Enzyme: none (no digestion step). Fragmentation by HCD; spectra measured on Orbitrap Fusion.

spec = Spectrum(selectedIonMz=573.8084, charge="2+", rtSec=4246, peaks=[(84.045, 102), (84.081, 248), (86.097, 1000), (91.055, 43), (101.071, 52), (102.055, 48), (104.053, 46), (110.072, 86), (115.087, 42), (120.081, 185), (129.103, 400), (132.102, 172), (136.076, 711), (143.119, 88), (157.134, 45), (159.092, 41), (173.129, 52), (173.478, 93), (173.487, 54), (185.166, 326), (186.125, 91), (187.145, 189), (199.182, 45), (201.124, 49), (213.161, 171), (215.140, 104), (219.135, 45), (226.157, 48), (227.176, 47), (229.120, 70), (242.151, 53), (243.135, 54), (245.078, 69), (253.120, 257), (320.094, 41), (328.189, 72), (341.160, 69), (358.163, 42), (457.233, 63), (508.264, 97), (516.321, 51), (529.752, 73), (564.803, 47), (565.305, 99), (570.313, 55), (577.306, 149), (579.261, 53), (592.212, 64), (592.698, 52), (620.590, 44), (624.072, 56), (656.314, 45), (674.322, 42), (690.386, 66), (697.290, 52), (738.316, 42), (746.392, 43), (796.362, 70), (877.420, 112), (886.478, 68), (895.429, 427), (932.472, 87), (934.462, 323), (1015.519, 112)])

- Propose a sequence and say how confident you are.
  VIDEIGKMEL 99%

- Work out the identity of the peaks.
  86.097 (immonium L/I), 185.166 (a2), 934.462 (y8), 84.081 (immonium K-NH3), 132.102 (y1), 213.161 (b2), 577.306 (y5), 1015.519 (b9), 84.045 (immonium E-H2O), 565.305 (precursor-NH3(2+)), 508.264 (b9(2+)), 328.189 (b3), 886.478 (b8), 690.386 (y6), 457.233 (b4), 570.313 (b5), 243.135 (y2-H2O), 102.055 (immonium E), 564.803 (precursor-H2O(2+)), 104.053 (immonium M), 358.163 (internal-IDE)

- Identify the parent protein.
  Cancer-related nucleoside-triphosphatase (NTPCR, Q9BSD7), residues 111 to 120.

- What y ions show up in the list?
  y1, y5, y6 and y8.

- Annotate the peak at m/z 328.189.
  That's b3 at m/z 328.189, in other words the first 3 residues (VID), charge 1+.